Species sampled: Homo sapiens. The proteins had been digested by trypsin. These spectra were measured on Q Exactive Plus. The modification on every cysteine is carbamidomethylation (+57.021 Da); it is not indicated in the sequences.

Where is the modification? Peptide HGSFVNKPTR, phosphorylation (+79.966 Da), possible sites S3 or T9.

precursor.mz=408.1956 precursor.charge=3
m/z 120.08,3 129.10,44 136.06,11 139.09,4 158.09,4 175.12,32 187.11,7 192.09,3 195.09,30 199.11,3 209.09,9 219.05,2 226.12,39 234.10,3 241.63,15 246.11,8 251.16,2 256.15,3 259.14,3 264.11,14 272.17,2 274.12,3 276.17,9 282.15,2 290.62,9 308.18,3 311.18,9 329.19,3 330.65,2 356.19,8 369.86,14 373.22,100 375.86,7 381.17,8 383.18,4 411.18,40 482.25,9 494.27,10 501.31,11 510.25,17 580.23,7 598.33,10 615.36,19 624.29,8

Modified at S3: HGS(+79.97)FVNKPTR. A fit to y(3) at 373.22, y(4) at 501.31 and y(5) at 615.36 is obtained with S3 and not with T9.

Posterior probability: 0.99
Peak assignments:
immonium F: 120.08
y(1)-NH3: 158.09
y(1): 175.12
y(3)^2: 187.11
b(2): 195.09
internal-PT: 199.11
y(4)^2: 251.16
y(2)-NH3: 259.14
b(3)-H3PO4: 264.11
y(2): 276.17
y(5)^2: 308.18
y(3)-NH3: 356.19
y(3): 373.22
b(4)-H3PO4: 411.18
y(9)-H3PO4^2: 494.27
y(4): 501.31
b(5)-H3PO4: 510.25
y(5)-NH3: 598.33
y(5): 615.36
b(6)-H3PO4: 624.29